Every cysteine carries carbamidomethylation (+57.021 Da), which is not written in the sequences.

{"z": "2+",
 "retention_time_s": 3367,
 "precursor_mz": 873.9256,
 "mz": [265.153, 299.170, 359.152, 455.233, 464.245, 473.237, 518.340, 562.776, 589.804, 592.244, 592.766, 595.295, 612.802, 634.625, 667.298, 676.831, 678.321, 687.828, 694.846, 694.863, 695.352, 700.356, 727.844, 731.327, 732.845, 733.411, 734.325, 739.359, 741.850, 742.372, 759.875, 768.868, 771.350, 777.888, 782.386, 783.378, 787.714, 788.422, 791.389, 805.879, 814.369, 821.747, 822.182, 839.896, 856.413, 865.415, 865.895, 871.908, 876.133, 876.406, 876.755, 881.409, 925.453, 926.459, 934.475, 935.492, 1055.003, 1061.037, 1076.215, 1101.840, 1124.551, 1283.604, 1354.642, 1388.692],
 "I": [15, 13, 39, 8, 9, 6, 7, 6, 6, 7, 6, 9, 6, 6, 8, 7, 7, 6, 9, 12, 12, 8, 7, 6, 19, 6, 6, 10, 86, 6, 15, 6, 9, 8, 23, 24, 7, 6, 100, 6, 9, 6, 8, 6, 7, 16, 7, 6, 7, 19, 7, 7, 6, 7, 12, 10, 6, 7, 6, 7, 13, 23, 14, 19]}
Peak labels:
265.153  y2
464.245  y4
934.475  y8
1388.692  y12
694.846  y12++
359.152  b3
592.766  b10++
1283.604  b11
1354.642  b12
741.850  b13++
791.389  b14++
667.298  b6-H2O
732.845  b13-H2O++
782.386  b14-H2O++
865.415  p-NH3++
299.170  int(VAQ)
695.352  y12++ M+1
ID: TQEPTQQHFSVAQVF
Est. probability: 0.99
Mods: none; Formula: C78H115N21O25; Monoisotopic mass: 1745.8373 Da; Precursor error: -0.4 ppm; Explained intensity: 53%; Backbone bonds with an ion: 7 of 14; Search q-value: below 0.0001; Species: Homo sapiens; Termini: one end was not made by the enzyme; Residues whose order the peaks leave open: T1-E3, P4-Q7, H8-S10

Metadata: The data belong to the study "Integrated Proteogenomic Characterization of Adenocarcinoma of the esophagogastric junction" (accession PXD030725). Sample from Homo sapiens. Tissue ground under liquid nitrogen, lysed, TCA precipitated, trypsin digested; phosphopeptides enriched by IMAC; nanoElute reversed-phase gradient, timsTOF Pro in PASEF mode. Conditions of this sample: material: esophagogastric junction tissue. Digestion was done with trypsin.